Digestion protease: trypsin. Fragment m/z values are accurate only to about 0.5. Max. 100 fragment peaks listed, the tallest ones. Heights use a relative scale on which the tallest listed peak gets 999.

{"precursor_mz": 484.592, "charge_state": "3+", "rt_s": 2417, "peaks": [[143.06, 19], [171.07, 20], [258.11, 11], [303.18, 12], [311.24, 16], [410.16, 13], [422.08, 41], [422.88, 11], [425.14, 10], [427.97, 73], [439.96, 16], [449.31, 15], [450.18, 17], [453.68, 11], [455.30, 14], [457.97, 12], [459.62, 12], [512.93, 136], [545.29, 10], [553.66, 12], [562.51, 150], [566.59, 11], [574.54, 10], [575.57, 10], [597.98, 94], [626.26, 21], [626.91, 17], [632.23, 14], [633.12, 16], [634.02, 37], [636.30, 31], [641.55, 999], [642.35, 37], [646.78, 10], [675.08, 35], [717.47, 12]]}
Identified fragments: 512.93 = y9^2+, 562.51 = y10^2+, 597.98 = y11^2+, 641.55 = y12^2+
Shortlist:
* GISAVGLHGDLEQR (prob. 99%)
Calculated mass: 1450.7528 Da
Matched intensity: 69%
Cleavages seen: 4 of 13
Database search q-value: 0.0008